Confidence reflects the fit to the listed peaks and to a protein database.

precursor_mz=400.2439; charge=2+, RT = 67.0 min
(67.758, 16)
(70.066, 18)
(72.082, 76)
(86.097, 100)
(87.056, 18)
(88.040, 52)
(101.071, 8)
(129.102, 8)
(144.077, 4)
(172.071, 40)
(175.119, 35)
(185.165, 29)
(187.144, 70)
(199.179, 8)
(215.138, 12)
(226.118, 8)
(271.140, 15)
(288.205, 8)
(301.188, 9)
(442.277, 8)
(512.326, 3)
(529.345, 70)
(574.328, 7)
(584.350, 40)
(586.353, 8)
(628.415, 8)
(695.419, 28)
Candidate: NGVQIIR [90%]
Elemental formula: C34H62N12O10
Intensity explained: 54%
Bonds covered: 4 of 6
Source protein: Glutaminase-asparaginase (ansB, Q88K39)
Protein's organism: Pseudomonas putida
Measured neutral mass: 798.473 Da
Residues whose order the peaks leave open: N1-G2, Q4-I5
Assignments: 72.082: V immonium, 86.097: L/I immonium, 87.056: a1, 101.071: Q immonium, 144.077: a2, 172.071: b2, 175.119: y1, 271.140: b3, 288.205: y2, 529.345: y4, 628.415: y5

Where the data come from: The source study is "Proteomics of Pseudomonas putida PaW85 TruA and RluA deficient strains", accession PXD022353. Biological source: Pseudomonas putida KT2440. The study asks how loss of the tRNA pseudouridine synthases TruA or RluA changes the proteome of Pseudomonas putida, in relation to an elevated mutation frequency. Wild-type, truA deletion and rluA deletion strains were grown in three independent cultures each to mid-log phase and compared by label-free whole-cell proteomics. Experimental condition: strain: PaW85 (KT2440 isogenic); material: whole cells; genotype: wild type; medium: M9 glucose + casamino acids; time: mid-log phase. The proteins underwent trypsin digestion. The instrument was LTQ Orbitrap XL.